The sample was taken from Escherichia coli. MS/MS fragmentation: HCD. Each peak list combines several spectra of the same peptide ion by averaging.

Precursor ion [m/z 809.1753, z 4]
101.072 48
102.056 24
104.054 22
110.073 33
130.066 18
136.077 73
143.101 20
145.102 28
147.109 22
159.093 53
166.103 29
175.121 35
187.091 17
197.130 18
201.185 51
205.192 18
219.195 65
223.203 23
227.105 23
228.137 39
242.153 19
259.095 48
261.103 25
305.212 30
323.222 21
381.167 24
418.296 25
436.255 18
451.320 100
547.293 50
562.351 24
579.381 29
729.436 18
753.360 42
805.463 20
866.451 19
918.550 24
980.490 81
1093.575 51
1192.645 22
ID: [iTRAQ8plex]-MGMELNLVQLIAYTDWNETQQK[iTRAQ8plex]
Estimated confidence: high
Mods: an iTRAQ 8-plex tag on the N-terminus and an iTRAQ 8-plex tag on K22
Chemical formula: C129[13C]14H229N35[15N]2O43S2
Calculated monoisotopic mass: 3232.6722 Da
Bond coverage: 8 of 21
Protein match: Glycerophosphodiester phosphodiesterase, periplasmic (glpQ, P09394)
Residues: 226-247
Order not fixed by the main ion series: G2-E4, Q9-Q20
Peak labels:
101.07 imm Q
102.06 imm E
104.05 imm M
136.08 imm Y
159.09 imm W
305.21 whole tag
436.26 b1
451.32 y1
562.35 y2-NH3
579.38 y2
753.36 b4
866.45 b5
980.49 b6
1093.58 b7
1192.65 b8